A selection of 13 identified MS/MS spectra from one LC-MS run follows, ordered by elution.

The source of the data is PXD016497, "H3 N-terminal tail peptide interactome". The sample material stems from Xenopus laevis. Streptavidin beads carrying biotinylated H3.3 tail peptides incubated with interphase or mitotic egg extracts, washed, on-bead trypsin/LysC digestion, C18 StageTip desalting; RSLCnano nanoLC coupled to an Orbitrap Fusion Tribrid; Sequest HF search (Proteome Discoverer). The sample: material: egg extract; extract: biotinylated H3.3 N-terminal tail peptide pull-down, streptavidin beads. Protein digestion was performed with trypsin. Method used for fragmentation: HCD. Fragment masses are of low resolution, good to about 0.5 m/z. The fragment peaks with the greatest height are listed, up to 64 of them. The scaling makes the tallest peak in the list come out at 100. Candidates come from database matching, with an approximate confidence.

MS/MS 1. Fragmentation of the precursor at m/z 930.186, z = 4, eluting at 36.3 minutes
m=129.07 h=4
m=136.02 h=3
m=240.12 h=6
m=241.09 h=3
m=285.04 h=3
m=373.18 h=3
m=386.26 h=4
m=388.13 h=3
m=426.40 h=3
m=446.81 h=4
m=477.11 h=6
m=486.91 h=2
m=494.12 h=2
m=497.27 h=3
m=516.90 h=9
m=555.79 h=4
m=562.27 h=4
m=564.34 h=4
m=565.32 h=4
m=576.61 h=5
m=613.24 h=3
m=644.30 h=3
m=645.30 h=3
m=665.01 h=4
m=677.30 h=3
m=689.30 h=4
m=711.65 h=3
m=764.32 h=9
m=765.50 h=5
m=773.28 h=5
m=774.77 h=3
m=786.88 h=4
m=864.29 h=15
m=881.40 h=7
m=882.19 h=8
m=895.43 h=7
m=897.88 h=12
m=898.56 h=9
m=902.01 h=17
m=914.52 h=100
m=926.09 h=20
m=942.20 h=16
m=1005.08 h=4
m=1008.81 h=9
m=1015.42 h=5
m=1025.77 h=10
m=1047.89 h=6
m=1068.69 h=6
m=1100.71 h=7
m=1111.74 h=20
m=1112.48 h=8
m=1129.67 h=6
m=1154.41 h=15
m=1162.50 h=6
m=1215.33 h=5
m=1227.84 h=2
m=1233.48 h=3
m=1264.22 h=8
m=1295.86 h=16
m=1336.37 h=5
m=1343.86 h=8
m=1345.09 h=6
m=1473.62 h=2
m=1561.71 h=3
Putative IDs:
1. KEKEEEELLPESERPEM[+15.9949]LSEQEHMSISGSSAR - secure
Monoisotopic mass: 3716.7145 Da; Cleavages seen: 14 of 31
Fragment assignments:
  240.12 b2-H2O
  386.26 b3
  477.11 y5
  497.27 b4-H2O
  516.90 y10++
  564.34 y6
  613.24 b10++
  644.30 b5
  645.30 y12++
  677.30 y7
  764.32 y8
  765.50 y8 isotope
  773.28 b6
  864.29 y23+++ or b14++
  895.43 y9
  902.01 y24+++
  1008.81 b25-NH3+++ or b25-H2O+++
  1025.77 y27+++
  1111.74 y29+++
  1154.41 y30+++
  1295.86 y23++

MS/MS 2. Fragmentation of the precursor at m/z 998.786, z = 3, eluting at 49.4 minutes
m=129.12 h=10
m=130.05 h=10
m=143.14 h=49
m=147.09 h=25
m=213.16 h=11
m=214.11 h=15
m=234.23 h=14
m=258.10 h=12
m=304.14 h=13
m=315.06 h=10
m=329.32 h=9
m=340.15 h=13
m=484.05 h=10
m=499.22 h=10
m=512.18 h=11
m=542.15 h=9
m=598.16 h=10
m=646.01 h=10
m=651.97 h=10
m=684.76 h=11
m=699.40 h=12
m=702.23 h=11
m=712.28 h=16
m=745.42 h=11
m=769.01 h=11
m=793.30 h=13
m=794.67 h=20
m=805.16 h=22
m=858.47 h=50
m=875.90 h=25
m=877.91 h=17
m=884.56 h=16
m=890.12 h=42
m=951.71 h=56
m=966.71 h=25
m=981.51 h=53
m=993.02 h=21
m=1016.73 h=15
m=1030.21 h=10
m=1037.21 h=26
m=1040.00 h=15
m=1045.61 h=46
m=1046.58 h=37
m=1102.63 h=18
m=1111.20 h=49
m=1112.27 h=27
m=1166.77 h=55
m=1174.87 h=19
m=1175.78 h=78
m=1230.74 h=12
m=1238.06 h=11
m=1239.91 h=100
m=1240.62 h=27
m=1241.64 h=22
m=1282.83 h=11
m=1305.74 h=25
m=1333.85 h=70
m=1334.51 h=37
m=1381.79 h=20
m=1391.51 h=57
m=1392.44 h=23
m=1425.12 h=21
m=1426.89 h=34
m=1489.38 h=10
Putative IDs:
1. AAADGMEQMEMDESRGGTGLRQYYLSK - probable
Monoisotopic mass: 2993.3317 Da; Cleavages seen: 10 of 26; Protein: 26S proteasome regulatory subunit 8 (psmc5.S, Q6AZU7); Location: 9-35
Fragment assignments:
  129.12 y1-H2O
  130.05 y1-NH3
  143.14 b2
  147.09 y1
  214.11 b3
  234.23 y2
  329.32 b4 or y3-H2O
  499.22 b6-H2O
  793.30 y14++
  951.71 y25+++
  993.02 precursor-H2O+++
  1045.61 y18++
  1111.20 y19++
  1174.87 y20++
  1230.74 y21-H2O++
  1239.91 y21++
  1333.85 y23++
  1391.51 y24++
  1426.89 y25++

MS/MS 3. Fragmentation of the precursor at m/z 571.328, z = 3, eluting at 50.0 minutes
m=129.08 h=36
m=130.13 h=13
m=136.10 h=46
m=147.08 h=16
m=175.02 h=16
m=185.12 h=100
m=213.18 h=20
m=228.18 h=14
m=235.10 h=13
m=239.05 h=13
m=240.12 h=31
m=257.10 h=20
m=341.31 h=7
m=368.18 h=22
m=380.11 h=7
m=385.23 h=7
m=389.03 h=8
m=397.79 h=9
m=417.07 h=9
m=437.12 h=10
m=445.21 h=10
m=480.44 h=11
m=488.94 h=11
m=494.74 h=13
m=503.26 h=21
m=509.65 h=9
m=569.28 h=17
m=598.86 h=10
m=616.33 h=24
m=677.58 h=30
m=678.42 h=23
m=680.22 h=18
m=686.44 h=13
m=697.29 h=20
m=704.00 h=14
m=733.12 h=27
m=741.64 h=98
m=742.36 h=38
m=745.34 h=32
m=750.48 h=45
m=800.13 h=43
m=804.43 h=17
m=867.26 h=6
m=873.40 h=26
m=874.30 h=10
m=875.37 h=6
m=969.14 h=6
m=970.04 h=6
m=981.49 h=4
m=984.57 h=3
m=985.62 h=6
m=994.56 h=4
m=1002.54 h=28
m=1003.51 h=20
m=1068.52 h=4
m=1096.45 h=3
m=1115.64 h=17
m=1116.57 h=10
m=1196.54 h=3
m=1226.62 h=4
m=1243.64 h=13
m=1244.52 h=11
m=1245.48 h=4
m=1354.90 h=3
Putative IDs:
1. LVQQQLEKELNTLR - secure
Monoisotopic mass: 1710.9628 Da; Cleavages seen: 11 of 13
Fragment assignments:
  175.02 y1
  185.12 a2
  213.18 b2
  235.10 b4++
  341.31 b3
  437.12 y7++
  503.26 y4
  569.28 a5
  616.33 y5
  677.58 y11-H2O++
  686.44 y11++
  704.00 b12-H2O++
  745.34 y6
  750.48 y12++
  800.13 y13++
  873.40 y7
  874.30 y7 isotope
  984.57 y8-H2O
  1002.54 y8
  1003.51 y8 isotope
  1096.45 b9
  1115.64 y9
  1116.57 y9 isotope
  1226.62 y10-NH3
  1243.64 y10
  1244.52 y10 isotope

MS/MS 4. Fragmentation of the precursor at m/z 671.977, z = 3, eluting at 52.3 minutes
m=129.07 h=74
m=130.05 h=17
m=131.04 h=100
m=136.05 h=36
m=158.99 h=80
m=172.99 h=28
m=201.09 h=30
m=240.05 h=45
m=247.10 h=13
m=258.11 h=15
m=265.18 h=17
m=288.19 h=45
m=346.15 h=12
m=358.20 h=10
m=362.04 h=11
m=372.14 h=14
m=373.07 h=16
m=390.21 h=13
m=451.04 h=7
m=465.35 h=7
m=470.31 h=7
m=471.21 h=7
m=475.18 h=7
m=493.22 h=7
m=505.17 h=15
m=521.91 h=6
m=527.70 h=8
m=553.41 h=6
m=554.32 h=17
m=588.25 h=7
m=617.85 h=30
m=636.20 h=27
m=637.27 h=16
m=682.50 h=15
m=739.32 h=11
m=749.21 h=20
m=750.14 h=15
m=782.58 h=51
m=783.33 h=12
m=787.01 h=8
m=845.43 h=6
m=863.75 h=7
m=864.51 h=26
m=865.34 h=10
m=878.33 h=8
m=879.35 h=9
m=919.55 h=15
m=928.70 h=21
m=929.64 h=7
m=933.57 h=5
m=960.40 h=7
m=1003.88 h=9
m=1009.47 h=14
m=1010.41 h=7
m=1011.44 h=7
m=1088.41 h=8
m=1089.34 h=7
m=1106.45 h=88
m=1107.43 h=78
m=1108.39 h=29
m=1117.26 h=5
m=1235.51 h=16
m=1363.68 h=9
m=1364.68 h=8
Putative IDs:
1. SAEYSIEKPMEIMDQDK - secure
Monoisotopic mass: 2012.9071 Da; Cleavages seen: 13 of 16
Fragment assignments:
  129.07 y1-H2O
  131.04 a2
  136.05 immonium Y
  158.99 b2
  288.19 b3
  372.14 y3-H2O
  373.07 y3-NH3
  390.21 y3
  451.04 b4
  505.17 y4
  521.91 y13+++
  617.85 y10++
  636.20 y5
  682.50 y11++
  739.32 y12++
  749.21 y6
  782.58 y13++
  863.75 y14++
  878.33 y7
  919.55 y15-H2O++
  928.70 y15++
  1009.47 y8
  1010.41 y8 isotope
  1088.41 y9-H2O
  1106.45 y9
  1107.43 y9 isotope
  1363.68 y11
  1364.68 y11 isotope

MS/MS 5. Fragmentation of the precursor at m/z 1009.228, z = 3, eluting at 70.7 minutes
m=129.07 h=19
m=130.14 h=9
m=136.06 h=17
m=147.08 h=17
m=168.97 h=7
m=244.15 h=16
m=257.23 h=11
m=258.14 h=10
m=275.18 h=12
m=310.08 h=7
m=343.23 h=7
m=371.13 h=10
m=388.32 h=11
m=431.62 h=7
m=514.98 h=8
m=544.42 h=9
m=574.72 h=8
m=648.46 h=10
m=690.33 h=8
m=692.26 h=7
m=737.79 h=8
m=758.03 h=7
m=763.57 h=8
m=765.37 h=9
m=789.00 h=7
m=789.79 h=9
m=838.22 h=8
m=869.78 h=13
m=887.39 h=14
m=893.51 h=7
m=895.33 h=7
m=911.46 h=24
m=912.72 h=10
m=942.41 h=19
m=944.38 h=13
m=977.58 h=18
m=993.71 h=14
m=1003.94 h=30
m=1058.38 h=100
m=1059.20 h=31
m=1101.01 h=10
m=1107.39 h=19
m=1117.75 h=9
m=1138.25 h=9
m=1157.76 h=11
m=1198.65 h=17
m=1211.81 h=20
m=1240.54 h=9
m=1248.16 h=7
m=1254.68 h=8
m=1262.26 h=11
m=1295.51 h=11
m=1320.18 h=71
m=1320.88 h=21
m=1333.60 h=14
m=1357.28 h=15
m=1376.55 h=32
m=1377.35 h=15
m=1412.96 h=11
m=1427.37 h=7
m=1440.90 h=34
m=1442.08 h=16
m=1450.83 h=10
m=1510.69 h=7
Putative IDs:
1. ALPRPSEVNETILRPVNVEPPLTDLQK - probable
Monoisotopic mass: 3024.6608 Da; Cleavages seen: 11 of 26
Fragment assignments:
  129.07 y1-H2O
  147.08 y1
  257.23 y2-H2O
  275.18 y2
  371.13 y3-NH3
  388.32 y3
  789.00 b14++
  887.39 b16++
  893.51 y8-H2O
  911.46 y8
  944.38 b17++
  993.71 b18++
  1058.38 b19++
  1138.25 y20++
  1211.81 b22++
  1262.26 b23++
  1320.18 b24++
  1376.55 b25++

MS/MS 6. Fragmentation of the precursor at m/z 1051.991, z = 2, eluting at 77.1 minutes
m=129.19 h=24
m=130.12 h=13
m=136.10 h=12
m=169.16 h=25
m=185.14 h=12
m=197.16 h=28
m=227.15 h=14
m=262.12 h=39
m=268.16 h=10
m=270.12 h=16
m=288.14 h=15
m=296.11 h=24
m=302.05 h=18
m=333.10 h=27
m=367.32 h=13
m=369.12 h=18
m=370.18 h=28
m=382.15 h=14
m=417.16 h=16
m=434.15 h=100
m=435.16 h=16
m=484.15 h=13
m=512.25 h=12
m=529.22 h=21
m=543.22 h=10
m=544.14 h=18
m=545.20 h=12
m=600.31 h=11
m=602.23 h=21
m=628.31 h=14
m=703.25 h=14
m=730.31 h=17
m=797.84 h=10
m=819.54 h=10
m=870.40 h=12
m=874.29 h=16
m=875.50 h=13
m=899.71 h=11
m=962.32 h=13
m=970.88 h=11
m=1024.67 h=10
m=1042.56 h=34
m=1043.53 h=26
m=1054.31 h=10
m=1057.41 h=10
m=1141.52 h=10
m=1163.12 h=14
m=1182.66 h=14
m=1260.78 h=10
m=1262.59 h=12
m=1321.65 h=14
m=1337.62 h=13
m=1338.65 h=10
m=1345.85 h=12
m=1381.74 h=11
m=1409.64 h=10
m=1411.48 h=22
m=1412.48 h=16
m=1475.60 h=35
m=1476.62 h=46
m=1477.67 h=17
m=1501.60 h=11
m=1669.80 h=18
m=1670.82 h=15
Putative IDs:
1. FNAPVVPSSFHFGNPAPGM[+15.9949]N - probable
Monoisotopic mass: 2101.9680 Da; Cleavages seen: 7 of 19; Protein: Importin 7 S homeolog isoform X1 (ipo7.S, A0A8J0V8W0); Location: 1019-1038
Fragment assignments:
  262.12 b2
  333.10 b3
  417.16 y4-NH3
  434.15 y4
  435.16 y4 isotope
  512.25 b5-NH3
  529.22 b5
  600.31 a6
  602.23 y6
  628.31 b6
  1042.56 precursor-H2O++
  1057.41 y10
  1475.60 y14
  1501.60 b14
  1669.80 b16
  1670.82 b16 isotope

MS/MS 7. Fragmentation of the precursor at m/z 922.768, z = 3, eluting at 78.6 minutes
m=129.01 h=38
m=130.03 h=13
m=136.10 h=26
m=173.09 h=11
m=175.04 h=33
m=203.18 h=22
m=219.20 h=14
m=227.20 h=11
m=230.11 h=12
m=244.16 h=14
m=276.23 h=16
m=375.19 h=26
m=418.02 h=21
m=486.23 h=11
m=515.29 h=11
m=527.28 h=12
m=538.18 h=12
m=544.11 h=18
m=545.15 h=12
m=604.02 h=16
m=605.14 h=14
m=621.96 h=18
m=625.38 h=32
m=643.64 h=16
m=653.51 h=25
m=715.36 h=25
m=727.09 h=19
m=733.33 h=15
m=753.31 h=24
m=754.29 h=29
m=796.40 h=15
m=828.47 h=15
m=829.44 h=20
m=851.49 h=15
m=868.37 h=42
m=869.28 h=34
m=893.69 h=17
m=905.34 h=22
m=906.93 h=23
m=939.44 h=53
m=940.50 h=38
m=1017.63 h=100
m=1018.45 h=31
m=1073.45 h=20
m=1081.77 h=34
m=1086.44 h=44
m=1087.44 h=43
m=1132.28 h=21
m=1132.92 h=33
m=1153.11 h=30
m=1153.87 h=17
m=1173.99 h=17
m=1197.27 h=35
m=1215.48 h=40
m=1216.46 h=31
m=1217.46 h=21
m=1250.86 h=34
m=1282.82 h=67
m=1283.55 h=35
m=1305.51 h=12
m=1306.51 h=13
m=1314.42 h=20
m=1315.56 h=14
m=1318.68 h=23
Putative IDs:
1. MAGDETQPTRFAFVEFADQSYVTR - secure
Monoisotopic mass: 2765.2755 Da; Cleavages seen: 16 of 23; Protein: Splicing regulatory glutamine/lysine-rich protein 1 (LOC108707282, A0A1L8HRJ3); Location: 231-254
Fragment assignments:
  136.10 immonium Y
  175.04 y1
  203.18 b2
  276.23 y2
  375.19 y3
  538.18 y4
  544.11 b10++ or y9++
  625.38 y5
  653.51 b12++
  727.09 b13++
  733.33 b7
  753.31 y6
  868.37 y7
  905.34 b16-H2O++
  939.44 y8
  940.50 y8 isotope
  1017.63 y17++
  1081.77 y18++
  1086.44 y9
  1132.28 y19++
  1215.48 y10
  1216.46 y10 isotope
  1282.82 y22++
  1305.51 b12

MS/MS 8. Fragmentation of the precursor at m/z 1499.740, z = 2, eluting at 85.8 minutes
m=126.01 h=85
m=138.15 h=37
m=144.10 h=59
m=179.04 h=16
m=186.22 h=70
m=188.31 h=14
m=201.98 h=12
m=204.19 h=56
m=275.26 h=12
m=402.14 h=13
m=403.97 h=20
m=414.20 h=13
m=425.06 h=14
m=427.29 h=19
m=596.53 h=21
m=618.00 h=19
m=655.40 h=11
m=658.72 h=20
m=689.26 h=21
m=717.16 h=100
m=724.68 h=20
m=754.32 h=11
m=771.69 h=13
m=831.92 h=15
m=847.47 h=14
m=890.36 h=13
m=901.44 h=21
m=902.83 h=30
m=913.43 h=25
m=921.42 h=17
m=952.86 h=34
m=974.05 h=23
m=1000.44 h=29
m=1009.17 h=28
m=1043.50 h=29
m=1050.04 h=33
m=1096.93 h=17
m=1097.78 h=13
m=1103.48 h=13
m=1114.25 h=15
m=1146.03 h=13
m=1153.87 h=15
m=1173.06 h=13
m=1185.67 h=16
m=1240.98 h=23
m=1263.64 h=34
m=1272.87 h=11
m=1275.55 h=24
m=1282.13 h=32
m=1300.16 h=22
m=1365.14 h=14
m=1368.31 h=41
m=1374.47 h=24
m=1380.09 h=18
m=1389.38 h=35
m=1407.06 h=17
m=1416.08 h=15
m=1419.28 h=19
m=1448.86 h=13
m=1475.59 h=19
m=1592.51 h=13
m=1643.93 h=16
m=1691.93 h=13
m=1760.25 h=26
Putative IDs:
1. MADHYVPVPGGANNNNYANVELIVDIAK - probable
Monoisotopic mass: 2997.4655 Da; Cleavages seen: 8 of 27; Protein: acetyl-CoA carboxylase (LOC108715603, A0A1L8HZX3); Location: 273-300
Fragment assignments:
  427.29 a4
  618.00 b5
  689.26 a6
  717.16 b6
  771.69 y7
  902.83 y16++
  913.43 b8
  1000.44 b19++
  1043.50 y20++
  1050.04 b20++
  1263.64 y24-H2O++
  1272.87 y24++

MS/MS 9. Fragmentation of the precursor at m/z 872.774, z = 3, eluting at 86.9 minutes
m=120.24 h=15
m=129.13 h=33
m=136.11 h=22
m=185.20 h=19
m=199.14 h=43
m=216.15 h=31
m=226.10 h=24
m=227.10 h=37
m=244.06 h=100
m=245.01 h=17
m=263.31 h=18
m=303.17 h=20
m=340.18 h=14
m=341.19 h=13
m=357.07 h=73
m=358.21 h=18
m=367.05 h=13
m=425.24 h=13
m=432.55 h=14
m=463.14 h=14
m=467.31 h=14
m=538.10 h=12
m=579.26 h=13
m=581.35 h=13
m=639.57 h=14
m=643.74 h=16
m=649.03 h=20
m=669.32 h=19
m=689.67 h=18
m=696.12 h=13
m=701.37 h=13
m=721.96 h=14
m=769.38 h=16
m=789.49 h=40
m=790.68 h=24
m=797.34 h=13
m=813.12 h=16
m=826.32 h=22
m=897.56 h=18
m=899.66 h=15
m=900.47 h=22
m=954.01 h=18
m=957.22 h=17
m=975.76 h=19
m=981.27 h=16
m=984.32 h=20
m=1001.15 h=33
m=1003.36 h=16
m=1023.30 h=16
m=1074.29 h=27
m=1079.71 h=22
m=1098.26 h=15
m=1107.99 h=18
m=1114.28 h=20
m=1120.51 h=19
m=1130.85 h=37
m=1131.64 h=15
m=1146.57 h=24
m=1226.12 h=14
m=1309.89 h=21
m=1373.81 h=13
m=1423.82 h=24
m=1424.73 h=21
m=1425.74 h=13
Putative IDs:
1. NEILFSDFNINYNNEPLLYRK - secure
Monoisotopic mass: 2615.3020 Da; Cleavages seen: 12 of 20
Fragment assignments:
  129.13 y1-H2O
  136.11 immonium Y
  216.15 a2
  226.10 b2-H2O
  244.06 b2
  303.17 y2
  340.18 b3-NH3
  357.07 b3
  358.21 b3 isotope
  579.26 y4
  769.38 y12++
  789.49 y6
  790.68 y6 isotope
  826.32 y13++
  899.66 y14++
  900.47 y7-H2O
  954.01 b16-H2O++
  957.22 y15++
  1074.29 y17++
  1130.85 y18++
  1146.57 y9
  1423.82 y11
  1424.73 y11 isotope

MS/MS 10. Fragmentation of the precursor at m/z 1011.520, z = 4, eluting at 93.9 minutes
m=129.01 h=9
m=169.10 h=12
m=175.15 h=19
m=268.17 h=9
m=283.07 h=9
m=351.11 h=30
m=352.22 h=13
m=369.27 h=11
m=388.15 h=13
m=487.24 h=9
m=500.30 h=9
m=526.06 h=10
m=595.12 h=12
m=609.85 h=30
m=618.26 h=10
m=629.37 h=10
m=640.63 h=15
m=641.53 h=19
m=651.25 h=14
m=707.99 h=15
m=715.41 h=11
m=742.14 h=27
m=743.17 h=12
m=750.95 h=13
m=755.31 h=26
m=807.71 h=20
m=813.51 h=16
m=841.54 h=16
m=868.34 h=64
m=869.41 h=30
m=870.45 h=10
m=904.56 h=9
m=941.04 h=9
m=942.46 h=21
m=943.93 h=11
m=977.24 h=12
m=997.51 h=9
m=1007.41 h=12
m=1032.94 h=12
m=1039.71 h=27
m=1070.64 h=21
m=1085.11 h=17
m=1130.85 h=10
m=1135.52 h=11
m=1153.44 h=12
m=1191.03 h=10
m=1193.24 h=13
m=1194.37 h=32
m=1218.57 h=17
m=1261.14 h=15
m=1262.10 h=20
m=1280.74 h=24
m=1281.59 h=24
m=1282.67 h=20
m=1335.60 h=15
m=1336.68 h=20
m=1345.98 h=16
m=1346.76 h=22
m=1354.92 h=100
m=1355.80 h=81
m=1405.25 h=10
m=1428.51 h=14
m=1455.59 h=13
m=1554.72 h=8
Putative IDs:
1. THSSLGGDIPAVTVPDSSLSKPEEEQTPLQEALNQLVR - probable
Monoisotopic mass: 4042.0495 Da; Cleavages seen: 11 of 37; Protein: Bromo domain-containing protein (XELAEV_18022463mg, A0A974D544); Location: 111-148
Fragment assignments:
  175.15 y1
  369.27 y3-H2O or b8-H2O++
  526.06 b5
  629.37 y5
  755.31 b8
  813.51 y7
  868.34 b9
  869.41 b9 isotope
  942.46 y8
  1070.64 y9
  1135.52 b12
  1194.37 b24-H2O++
  1218.57 b13-H2O
  1280.74 y11
  1281.59 y11 isotope
  1335.60 b14
  1354.92 y24++

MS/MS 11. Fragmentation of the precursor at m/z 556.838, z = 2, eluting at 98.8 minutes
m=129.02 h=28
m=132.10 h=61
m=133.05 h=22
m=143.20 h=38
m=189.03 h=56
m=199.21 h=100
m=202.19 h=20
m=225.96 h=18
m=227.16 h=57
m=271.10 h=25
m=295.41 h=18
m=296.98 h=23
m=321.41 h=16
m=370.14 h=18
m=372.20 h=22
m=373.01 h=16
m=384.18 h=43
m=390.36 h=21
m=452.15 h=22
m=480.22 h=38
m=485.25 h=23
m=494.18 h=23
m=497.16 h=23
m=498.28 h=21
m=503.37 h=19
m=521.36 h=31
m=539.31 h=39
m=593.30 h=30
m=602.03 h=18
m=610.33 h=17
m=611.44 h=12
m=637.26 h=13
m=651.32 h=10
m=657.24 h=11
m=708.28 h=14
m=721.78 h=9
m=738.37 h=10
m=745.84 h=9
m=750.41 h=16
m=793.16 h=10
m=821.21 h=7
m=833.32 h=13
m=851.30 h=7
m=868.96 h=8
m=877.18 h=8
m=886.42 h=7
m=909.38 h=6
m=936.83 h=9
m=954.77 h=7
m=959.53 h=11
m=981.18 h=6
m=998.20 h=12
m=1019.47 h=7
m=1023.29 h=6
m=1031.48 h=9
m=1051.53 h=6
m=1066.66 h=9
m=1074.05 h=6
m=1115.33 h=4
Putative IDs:
1. LLIGNVLNSGI - secure
Monoisotopic mass: 1111.6601 Da; Cleavages seen: 5 of 10
Fragment assignments:
  132.10 y1
  189.03 y2
  199.21 a2
  227.16 b2
  372.20 y4-H2O
  390.36 y4
  485.25 y5-H2O
  494.18 b5-NH3
  503.37 y5
  593.30 b6-NH3
  610.33 b6
  886.42 y9

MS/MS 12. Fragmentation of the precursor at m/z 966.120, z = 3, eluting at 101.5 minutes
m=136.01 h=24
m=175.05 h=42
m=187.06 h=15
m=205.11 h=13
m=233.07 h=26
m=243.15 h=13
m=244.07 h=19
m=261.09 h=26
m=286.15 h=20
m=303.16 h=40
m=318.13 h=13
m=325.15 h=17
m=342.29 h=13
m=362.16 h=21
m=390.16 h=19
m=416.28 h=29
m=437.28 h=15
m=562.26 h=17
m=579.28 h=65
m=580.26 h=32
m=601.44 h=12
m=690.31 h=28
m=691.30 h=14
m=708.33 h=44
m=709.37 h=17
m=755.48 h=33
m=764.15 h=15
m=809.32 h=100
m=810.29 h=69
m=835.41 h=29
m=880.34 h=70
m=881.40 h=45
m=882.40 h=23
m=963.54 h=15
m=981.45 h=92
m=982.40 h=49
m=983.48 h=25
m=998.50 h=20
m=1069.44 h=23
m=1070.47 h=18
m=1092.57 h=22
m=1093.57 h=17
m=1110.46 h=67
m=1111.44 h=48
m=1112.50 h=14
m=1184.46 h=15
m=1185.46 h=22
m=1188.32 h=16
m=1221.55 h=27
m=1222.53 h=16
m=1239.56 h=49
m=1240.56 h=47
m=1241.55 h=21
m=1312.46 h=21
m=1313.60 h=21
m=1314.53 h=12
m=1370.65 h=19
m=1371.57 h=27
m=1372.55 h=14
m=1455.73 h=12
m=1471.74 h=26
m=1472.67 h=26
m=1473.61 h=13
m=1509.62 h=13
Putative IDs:
1. IGFFNQQYADQLTMEETATEYLQR - secure
Monoisotopic mass: 2895.3385 Da; Cleavages seen: 18 of 23
Fragment assignments:
  136.01 immonium Y
  175.05 y1
  233.07 b4++
  286.15 y2-NH3
  303.16 y2
  318.13 b3
  416.28 y3
  562.26 b5-NH3 or y4-NH3
  579.28 y4 or b5
  690.31 b6-NH3 or y5-H2O
  708.33 y5
  709.37 y5 isotope
  764.15 b13++
  809.32 y6
  835.41 b7
  880.34 y7
  881.40 y7 isotope
  963.54 y8-H2O
  981.45 y8
  982.40 y8 isotope
  998.50 b8
  1069.44 b9
  1070.47 b9 isotope
  1092.57 y9-H2O
  1093.57 y9-H2O isotope
  1110.46 y9
  1111.44 y9 isotope
  1184.46 b10
  1221.55 y10-H2O
  1239.56 y10
  1240.56 y10 isotope
  1312.46 b11
  1313.60 b11 isotope
  1370.65 y11
  1471.74 y12
  1472.67 y12 isotope
  1509.62 b13-NH3

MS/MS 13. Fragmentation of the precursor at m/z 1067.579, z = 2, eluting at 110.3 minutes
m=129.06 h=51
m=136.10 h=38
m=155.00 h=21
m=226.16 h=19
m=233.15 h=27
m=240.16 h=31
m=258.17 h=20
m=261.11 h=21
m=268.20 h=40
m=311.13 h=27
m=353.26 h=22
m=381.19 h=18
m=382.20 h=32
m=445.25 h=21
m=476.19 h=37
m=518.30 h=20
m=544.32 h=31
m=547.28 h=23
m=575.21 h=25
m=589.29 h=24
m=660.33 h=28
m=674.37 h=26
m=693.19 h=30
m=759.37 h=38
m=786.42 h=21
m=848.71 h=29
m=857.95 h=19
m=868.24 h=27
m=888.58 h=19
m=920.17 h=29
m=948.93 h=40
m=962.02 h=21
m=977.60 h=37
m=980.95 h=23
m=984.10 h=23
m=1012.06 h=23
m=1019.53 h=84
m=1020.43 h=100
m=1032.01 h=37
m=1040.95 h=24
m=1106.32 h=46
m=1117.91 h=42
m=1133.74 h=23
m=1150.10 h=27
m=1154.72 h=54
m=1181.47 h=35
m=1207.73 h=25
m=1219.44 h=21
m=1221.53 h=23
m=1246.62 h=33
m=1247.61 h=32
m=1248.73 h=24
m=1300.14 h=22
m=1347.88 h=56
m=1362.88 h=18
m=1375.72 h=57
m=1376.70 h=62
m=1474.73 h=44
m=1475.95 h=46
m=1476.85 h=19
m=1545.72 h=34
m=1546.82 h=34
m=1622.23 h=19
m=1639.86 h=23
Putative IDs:
1. FLEQAAVENLPTFVVELSK - secure
Monoisotopic mass: 2133.1358 Da; Cleavages seen: 10 of 18
Fragment assignments:
  129.06 y1-H2O
  233.15 a2
  261.11 b2
  476.19 y4
  518.30 b4
  575.21 y5
  589.29 b5
  660.33 b6
  674.37 y6
  759.37 b7
  888.58 b8
  1019.53 y9
  1246.62 y11
  1247.61 y11 isotope
  1375.72 y12
  1376.70 y12 isotope
  1474.73 y13
  1545.72 y14
  1546.82 y14 isotope